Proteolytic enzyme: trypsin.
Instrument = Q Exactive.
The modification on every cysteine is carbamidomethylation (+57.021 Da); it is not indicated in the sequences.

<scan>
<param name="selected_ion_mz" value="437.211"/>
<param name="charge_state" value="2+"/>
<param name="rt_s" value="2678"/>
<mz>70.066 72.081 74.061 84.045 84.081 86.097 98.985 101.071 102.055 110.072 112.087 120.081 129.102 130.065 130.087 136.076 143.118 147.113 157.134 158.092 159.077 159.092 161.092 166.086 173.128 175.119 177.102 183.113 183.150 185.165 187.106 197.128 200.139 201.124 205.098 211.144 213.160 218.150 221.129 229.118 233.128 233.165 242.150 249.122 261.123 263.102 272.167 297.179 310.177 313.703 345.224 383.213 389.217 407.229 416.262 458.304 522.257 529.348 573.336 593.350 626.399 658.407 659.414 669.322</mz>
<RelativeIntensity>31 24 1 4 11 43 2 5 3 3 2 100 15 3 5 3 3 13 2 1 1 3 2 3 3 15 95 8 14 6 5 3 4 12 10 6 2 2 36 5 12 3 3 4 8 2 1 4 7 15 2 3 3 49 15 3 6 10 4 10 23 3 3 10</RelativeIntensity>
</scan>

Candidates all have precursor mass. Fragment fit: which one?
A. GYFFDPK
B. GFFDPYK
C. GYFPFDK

It's B: GFFDPYK. Matched ions (b and y): 1 for A, 6 for B and 1 for C.

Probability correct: 99%
Identified fragments: 147.113 = y1, 310.177 = y2, 407.229 = y3, 522.257 = y4, 669.322 = y5, 205.098 = b2, 129.102 = y1-18, 130.087 = y1-17, 389.217 = y3-18, 177.102 = a2, 233.128 = int(PY-28), 261.123 = int(PY), 263.102 = int(FD), 70.066 = imm. P, 84.081 = imm. K-17, 120.081 = imm. F, 136.076 = imm. Y
Looks chimeric with: TFPLAGIR, charge 2, m/z 437.76; its peaks: 175.119 = y1, 249.122 = b2, 345.224 = y3, 416.262 = y4, 529.348 = y5, 626.399 = y6